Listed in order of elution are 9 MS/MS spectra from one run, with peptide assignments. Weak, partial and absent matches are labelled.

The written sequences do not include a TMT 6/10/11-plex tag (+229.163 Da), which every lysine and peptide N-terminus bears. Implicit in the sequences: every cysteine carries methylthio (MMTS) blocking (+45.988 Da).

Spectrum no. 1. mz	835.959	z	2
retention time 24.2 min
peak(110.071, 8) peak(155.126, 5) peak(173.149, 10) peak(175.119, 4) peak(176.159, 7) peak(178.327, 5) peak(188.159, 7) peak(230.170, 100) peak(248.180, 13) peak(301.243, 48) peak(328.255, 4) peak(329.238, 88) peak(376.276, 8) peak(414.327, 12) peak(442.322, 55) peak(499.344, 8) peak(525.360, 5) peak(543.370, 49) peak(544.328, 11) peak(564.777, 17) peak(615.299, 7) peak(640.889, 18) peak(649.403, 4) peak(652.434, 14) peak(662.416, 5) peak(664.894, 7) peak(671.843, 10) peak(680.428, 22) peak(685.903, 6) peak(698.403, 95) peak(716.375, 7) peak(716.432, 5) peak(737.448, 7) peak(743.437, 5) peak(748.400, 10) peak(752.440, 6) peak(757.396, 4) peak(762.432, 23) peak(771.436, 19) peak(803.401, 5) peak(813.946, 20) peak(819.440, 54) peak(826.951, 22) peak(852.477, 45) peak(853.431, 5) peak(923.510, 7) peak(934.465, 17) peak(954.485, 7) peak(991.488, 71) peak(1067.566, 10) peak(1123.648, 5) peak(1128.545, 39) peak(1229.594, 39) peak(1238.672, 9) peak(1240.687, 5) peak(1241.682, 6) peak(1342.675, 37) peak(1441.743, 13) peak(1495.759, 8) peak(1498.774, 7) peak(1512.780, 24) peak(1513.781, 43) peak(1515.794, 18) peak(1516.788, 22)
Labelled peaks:
| m/z | ion |
|---|---|
| 230.170 | whole tag |
| 698.403 | b(9)^2+ |
| 329.238 | b(1) |
| 991.488 | y(7) |
| 442.322 | b(2) |
| 819.440 | y(5) |
| 543.370 | b(3) |
| 301.243 | a(1) |
| 852.477 | b(6) |
| 1229.594 | y(9) |
| 1128.545 | y(8) |
| 1342.675 | y(10) |
| 762.432 | b(10)^2+ |
| 826.951 | p-H2O^2+ |
| 680.428 | b(4) |
| 640.889 | b(8)^2+ |
| 564.777 | y(8)^2+ |
| 934.465 | y(6) |
| 652.434 | a(4) |
| 414.327 | a(2) |
| 544.328 | DAK internal |
| 748.400 | y(4) |
| 671.843 | y(10)^2+ |
| 110.071 | imm H |
| 615.299 | y(9)^2+ |
| 737.448 | b(5) |
| 923.510 | b(7) |
| 662.416 | b(4)-H2O |
| 525.360 | b(3)-H2O |
Ranked matches:
1. VITHGDAKDQE, probability 99%
Explained intensity: 73%
Bonds covered: 10 of 10
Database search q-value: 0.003

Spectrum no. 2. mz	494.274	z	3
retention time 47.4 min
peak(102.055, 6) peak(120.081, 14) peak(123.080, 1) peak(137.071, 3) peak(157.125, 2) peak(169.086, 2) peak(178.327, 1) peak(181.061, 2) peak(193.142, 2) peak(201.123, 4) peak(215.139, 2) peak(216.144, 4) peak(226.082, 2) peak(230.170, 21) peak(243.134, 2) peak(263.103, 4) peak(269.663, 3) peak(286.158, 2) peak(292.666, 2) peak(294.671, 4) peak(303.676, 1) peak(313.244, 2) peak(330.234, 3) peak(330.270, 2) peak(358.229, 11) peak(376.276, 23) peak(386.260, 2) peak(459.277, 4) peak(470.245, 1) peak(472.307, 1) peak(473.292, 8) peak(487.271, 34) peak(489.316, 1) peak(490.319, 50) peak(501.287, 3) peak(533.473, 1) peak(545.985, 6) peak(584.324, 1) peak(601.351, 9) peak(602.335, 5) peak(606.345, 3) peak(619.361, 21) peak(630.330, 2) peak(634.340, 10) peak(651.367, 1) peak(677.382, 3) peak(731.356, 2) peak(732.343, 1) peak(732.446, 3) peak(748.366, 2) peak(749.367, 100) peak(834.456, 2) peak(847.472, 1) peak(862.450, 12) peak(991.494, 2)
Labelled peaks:
| m/z | ion |
|---|---|
| 749.367 | b(4) |
| 490.319 | y(2) |
| 487.271 | b(2) |
| 376.276 | y(1) |
| 619.361 | y(3) |
| 230.170 | whole tag |
| 120.081 | imm F |
| 862.450 | b(5) |
| 358.229 | b(1) |
| 634.340 | b(3) |
| 601.351 | y(3)-H2O |
| 473.292 | y(2)-NH3 |
| 102.055 | imm E |
| 602.335 | y(3)-NH3 |
| 459.277 | a(2) |
| 263.103 | FD internal |
| 732.446 | y(4) |
| 330.234 | a(1) |
| 606.345 | a(3) |
| 834.456 | a(5) |
| 991.494 | b(6) |
| 731.356 | b(4)-H2O |
| 215.139 | LE-CO internal |
| 243.134 | LE internal |
| 847.472 | y(5) |
| 470.245 | b(2)-NH3 |
| 732.343 | b(4)-NH3 |
| 472.307 | y(2)-H2O |
Ranked matches:
1. QQ[+0.9840]FDLENK, probability 85%
2. QEFDLENK, probability 10%
Explained intensity: 85%
Bonds covered: 7 of 7
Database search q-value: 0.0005
Source protein: Phosphoglucomutase-1 (Pgm1, Q9D0F9)

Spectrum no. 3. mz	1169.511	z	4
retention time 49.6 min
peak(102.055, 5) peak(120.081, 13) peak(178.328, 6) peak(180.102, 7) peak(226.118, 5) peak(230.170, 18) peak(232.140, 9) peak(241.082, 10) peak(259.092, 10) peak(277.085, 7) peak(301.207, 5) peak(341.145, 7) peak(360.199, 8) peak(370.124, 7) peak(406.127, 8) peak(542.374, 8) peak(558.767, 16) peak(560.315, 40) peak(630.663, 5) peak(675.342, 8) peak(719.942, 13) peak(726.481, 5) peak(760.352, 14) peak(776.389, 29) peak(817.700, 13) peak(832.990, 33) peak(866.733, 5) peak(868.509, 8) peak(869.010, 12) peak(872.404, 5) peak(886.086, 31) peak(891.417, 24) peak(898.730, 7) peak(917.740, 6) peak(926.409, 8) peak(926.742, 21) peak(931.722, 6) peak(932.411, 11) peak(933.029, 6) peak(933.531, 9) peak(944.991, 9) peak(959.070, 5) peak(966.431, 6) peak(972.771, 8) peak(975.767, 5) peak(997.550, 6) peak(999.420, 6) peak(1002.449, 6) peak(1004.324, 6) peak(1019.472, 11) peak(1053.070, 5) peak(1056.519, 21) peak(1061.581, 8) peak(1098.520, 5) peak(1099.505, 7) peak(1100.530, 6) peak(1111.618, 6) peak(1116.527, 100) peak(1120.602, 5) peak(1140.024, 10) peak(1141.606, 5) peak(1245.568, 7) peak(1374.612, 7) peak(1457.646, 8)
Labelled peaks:
| m/z | ion |
|---|---|
| 1116.527 | y(10) |
| 560.315 | y(5) |
| 776.389 | y(7) |
| 891.417 | y(8) |
| 230.170 | whole tag |
| 558.767 | y(10)^2+ |
| 120.081 | imm F |
| 1019.472 | y(9) |
| 1140.024 | b(16)-H3PO4^2+ |
| 259.092 | EE internal |
| 241.082 | EE-H2O internal |
| 944.991 | b(12)^2+ |
| 232.140 | y(2) |
| 1457.646 | y(13)-CH4SO |
| 406.127 | M[+15.9949]EE internal |
| 360.199 | y(3) |
| 675.342 | y(6) |
| 1099.505 | y(10)-NH3 |
| 341.145 | PQD internal |
| 1374.612 | y(12) |
| 1245.568 | y(11) |
| 277.085 | M[+15.9949]E internal |
| 1002.449 | y(9)-NH3 |
| 102.055 | imm E |
| 1098.520 | y(10)-H2O |
| 301.207 | b(1) |
| 226.118 | PQ internal |
Ranked matches:
1. ASQKEENTERQEGCS[+79.9663]DGDENTFLM[+15.9949]EEPQDTDSLQGR with an M+1 precursor, probability 55%
2. AS[+79.9663]QKEENTERQEGCSDGDENTFLM[+15.9949]EEPQDTDSLQGR with an M+1 precursor, probability 15%
3. ASQKEENTERQEGCSDGDENT[+79.9663]FLM[+15.9949]EEPQDTDSLQGR with an M+1 precursor, probability 5%
4. ASQKEENTERQEGCS[+79.9663]DGDEN[+0.9840]TFLM[+15.9949]EEPQDTDSLQGR, probability 5%
5. something unlisted, probability 20%

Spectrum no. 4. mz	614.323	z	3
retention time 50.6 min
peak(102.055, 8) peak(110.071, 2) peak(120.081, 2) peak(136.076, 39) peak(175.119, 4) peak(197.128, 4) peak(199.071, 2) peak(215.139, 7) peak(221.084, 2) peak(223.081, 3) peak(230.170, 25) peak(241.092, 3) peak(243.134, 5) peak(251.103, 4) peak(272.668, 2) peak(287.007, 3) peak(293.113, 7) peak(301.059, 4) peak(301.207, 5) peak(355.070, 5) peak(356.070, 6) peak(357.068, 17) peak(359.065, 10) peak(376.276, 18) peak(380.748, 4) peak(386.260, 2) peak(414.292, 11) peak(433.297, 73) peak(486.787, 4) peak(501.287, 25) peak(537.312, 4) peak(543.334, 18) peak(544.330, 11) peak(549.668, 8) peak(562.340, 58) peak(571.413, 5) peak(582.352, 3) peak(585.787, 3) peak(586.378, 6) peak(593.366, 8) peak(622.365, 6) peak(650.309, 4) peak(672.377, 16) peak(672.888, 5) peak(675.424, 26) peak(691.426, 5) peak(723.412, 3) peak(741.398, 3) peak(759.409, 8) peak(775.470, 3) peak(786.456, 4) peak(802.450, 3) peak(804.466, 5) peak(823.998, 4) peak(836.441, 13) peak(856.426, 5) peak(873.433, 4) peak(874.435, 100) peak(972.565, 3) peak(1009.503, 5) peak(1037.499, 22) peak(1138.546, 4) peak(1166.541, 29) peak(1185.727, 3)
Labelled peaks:
| m/z | ion |
|---|---|
| 874.435 | b(6) |
| 433.297 | y(2) |
| 562.340 | y(3) |
| 136.076 | imm Y |
| 1166.541 | b(8) |
| 675.424 | y(4) |
| 230.170 | whole tag |
| 1037.499 | b(7) |
| 376.276 | y(1) |
| 543.334 | b(3) |
| 672.377 | b(4) |
| 414.292 | b(2) |
| 544.330 | y(3)-H2O |
| 102.055 | imm E |
| 759.409 | b(5) |
| 215.139 | LE-CO internal |
| 293.113 | YE internal |
| 301.207 | b(1) |
| 804.466 | y(5) |
| 1009.503 | a(7) |
| 856.426 | b(6)-H2O |
| 243.134 | LE internal |
| 1138.546 | a(8) |
| 786.456 | y(5)-H2O |
| 741.398 | b(5)-H2O |
| 272.668 | y(3)-H2O^2+ |
Ranked matches:
1. ALEESN[+0.9840]YELEGK, probability 99%
Explained intensity: 72%
Bonds covered: 11 of 11
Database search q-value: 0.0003

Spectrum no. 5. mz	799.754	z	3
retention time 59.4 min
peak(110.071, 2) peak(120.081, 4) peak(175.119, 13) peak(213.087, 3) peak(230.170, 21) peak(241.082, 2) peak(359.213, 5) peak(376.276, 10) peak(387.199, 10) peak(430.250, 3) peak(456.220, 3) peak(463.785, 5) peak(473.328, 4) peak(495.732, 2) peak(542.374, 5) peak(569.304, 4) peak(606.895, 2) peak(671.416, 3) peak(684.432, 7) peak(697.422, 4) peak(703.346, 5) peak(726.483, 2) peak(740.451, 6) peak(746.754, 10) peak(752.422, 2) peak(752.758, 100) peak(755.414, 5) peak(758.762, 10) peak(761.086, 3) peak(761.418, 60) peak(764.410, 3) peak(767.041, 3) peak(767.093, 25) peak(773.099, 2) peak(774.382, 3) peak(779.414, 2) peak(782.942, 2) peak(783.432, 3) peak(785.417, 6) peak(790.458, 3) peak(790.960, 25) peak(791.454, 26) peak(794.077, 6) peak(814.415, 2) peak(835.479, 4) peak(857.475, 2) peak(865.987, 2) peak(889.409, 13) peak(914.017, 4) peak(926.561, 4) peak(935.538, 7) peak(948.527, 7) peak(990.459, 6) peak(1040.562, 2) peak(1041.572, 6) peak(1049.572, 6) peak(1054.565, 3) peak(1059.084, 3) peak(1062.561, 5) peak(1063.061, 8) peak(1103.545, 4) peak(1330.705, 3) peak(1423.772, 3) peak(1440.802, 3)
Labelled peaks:
| m/z | ion |
|---|---|
| 230.170 | whole tag |
| 889.409 | b(7) |
| 175.119 | y(1) |
| 387.199 | y(3) |
| 990.459 | b(8) |
| 703.346 | b(5) |
| 359.213 | b(1) |
| 463.785 | y(6)-H3PO4^2+ |
| 926.561 | y(6)-H3PO4 |
| 569.304 | y(5)-H3PO4 |
| 1103.545 | b(9) |
| 456.220 | y(4)-H3PO4 |
| 430.250 | b(2) |
| 774.382 | b(6) |
Ranked matches:
1. EASGEADTLLRKIS[+79.9663]PDR with an M+1 precursor, probability 90%
Explained intensity: 19%
Bonds covered: 9 of 16
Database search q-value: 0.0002
Source protein: Alpha-protein kinase 3 (Alpk3, Q924C5)

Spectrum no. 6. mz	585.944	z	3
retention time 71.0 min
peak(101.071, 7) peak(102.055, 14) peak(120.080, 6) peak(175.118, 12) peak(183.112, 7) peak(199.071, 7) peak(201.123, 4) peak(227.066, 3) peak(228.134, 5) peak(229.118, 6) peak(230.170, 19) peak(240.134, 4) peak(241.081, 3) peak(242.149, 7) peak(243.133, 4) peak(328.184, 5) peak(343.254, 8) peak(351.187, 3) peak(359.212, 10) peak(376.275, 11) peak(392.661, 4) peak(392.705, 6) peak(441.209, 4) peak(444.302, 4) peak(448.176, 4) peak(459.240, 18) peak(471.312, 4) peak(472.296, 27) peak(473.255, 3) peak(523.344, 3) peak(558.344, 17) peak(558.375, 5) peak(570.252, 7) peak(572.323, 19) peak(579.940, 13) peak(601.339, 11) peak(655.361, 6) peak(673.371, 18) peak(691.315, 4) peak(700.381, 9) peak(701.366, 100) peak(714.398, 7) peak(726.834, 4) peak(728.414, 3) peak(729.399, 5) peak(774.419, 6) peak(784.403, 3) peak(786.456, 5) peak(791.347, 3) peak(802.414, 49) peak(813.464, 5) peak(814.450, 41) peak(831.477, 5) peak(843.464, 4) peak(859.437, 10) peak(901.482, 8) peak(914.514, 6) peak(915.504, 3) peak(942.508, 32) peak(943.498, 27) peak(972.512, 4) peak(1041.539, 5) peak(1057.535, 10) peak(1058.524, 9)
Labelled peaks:
| m/z | ion |
|---|---|
| 472.296 | b(2) |
| 230.170 | whole tag |
| 102.055 | imm E |
| 579.940 | p-H2O^3+ |
| 175.118 | y(1) |
| 601.339 | b(3) |
| 343.254 | b(1) |
| 444.302 | a(2) |
| 843.464 | b(5) |
| 448.176 | y(7)-H2O^2+ |
| 972.512 | b(6) |
| 392.661 | y(6)^2+ |
Ranked matches:
1. IEELEEEIEAER with a calcium ion in place of two protons (+37.947 Da); the site is not settled, probability 20%
2. IEELEEELEAER and a calcium ion in place of two protons (+37.947 Da), position not fixed by the fragments, probability 20%
3. something unlisted, probability 60%

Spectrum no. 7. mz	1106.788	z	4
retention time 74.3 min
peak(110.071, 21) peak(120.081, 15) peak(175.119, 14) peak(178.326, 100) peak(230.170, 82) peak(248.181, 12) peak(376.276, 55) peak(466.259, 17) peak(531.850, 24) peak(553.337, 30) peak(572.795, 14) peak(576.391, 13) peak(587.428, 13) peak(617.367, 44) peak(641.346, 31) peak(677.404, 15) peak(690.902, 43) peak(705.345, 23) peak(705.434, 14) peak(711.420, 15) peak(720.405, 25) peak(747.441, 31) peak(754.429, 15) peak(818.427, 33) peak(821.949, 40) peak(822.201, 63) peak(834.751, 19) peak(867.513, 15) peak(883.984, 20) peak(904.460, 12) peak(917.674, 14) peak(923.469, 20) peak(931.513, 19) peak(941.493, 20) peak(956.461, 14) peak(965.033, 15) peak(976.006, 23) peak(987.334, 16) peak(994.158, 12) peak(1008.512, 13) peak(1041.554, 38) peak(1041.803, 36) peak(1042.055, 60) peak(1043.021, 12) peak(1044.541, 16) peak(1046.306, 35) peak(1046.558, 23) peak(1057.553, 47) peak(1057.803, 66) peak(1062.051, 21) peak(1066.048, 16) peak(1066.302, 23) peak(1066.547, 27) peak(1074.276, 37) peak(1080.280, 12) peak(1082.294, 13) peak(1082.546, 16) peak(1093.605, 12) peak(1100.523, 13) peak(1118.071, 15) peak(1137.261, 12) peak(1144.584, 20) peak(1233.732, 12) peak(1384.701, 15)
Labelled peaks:
| m/z | ion |
|---|---|
| 230.170 | whole tag |
| 376.276 | y(1) |
| 1057.553 | b(9)-H3PO4 |
| 818.427 | b(6) |
| 641.346 | b(5)-CH4SO |
| 531.850 | y(5)^2+ |
| 705.345 | b(5) |
| 110.071 | imm H |
| 1144.584 | b(10)-H3PO4 |
| 883.984 | y(11)-H3PO4^2+ |
| 941.493 | y(12)-H3PO4^2+ |
| 931.513 | b(7) |
| 120.081 | imm F |
| 754.429 | b(6)-CH4SO |
| 711.420 | y(8)^2+ |
| 867.513 | b(7)-CH4SO |
| 705.434 | y(4) |
| 576.391 | y(3) |
Ranked matches:
1. GM[+15.9949]GVDIIS[+79.9663]GSLALGPIHEFHSDEFS[+79.9663]ETEKEVTK with an M+1 precursor, probability 50%
2. GM[+15.9949]GVDIIS[+79.9663]GSLALGPIHEFHSDEFSET[+79.9663]EKEVTK with an M+1 precursor, probability 15%
3. GM[+15.9949]GVDIISGS[+79.9663]LALGPIHEFHSDEFS[+79.9663]ETEKEVTK with an M+1 precursor, probability 10%
4. GM[+15.9949]GVDIIS[+79.9663]GSLALGPIHEFHS[+79.9663]DEFSETEKEVTK with an M+1 precursor, probability 5%
5. something unlisted, probability 20%

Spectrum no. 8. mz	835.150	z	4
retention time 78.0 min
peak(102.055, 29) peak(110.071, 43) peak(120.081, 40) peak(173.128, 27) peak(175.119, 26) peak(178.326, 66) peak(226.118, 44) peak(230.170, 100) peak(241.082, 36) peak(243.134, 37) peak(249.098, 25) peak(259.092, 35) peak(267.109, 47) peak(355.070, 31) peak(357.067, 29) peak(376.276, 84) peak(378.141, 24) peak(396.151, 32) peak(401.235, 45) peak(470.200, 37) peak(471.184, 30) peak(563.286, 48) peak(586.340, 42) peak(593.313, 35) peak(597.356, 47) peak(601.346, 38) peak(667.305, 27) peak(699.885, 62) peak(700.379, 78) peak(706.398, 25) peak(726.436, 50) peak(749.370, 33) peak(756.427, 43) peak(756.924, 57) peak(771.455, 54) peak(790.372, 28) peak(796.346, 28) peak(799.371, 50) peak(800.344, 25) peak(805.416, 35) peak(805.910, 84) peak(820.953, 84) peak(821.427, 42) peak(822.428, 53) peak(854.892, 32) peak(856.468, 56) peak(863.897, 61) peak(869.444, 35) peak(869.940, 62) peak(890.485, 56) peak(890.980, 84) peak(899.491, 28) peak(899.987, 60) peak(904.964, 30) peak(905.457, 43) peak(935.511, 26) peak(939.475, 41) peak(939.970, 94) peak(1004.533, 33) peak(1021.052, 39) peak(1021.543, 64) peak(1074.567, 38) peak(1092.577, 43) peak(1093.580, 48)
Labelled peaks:
| m/z | ion |
|---|---|
| 230.170 | whole tag |
| 939.970 | b(12)-NH3^2+ |
| 869.940 | b(10)^2+ M+1 |
| 699.885 | b(8)-H3PO4^2+ |
| 899.987 | b(12)-H3PO4^2+ M+1 |
| 756.924 | b(9)-H3PO4^2+ M+1 |
| 756.427 | b(9)-H3PO4^2+ |
| 110.071 | imm H |
| 586.340 | b(3) |
| 939.475 | b(12)-H2O^2+ |
| 869.444 | b(10)^2+ |
| 805.416 | b(9)^2+ |
| 904.964 | b(11)^2+ |
| 471.184 | y(4) |
| 102.055 | imm E |
| 899.491 | b(12)-H3PO4^2+ |
| 800.344 | y(7) |
Ranked matches:
1. QIDQEKS[+79.9663]ELQASLEEAEASLEHEEG, probability 90%
Explained intensity: 28%
Bonds covered: 6 of 24
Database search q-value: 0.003
Source protein: Myosin-4 (Myh4, Q5SX39)

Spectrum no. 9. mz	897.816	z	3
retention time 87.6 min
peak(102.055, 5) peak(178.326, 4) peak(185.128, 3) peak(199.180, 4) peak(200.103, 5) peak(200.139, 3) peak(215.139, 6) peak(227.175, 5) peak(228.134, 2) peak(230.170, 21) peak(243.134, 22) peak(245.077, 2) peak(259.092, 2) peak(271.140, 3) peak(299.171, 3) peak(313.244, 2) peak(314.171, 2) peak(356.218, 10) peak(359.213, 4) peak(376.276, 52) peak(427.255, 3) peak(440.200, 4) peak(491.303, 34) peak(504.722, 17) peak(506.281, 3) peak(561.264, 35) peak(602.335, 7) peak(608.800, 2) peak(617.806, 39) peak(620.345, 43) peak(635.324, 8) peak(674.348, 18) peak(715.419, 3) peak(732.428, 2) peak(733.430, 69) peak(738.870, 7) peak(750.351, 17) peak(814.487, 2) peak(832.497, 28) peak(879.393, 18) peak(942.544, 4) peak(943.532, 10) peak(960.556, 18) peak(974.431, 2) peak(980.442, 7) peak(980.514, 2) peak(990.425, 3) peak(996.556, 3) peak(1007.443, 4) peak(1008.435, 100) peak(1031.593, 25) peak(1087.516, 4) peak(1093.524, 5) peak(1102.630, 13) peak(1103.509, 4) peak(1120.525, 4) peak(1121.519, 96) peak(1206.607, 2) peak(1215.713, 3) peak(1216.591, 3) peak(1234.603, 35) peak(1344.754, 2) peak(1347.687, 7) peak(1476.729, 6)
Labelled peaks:
| m/z | ion |
|---|---|
| 230.170 | whole tag |
| 960.556 | y(9) |
| 674.348 | y(18)^3+ |
| 943.532 | y(9)-NH3 |
| 102.055 | imm E |
| 359.213 | y(6)^2+ |
| 942.544 | y(9)-H2O |
Ranked matches:
1. VRWFRNGQEETVGVSSTQLIR, probability 25%
2. YSFMESLLQNQVVVVSGDSK with an M+3 precursor, probability 20%
3. YSFMESLLQN[+0.9840]QVVVVSGDSK with an M+2 precursor, probability 5%
4. something unlisted, probability 50%

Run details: Source organism: Mus musculus. Recorded for this sample: strain: C57BL/6J; material: quadriceps muscle; extract: TiO2 phosphopeptide enrichment (acetyl-lysine flow-through); sex: male; mixed groups: young, aged, aged + Corylin, pooled reference. Cleaved with trypsin. Analysis was carried out on Orbitrap Fusion Lumos.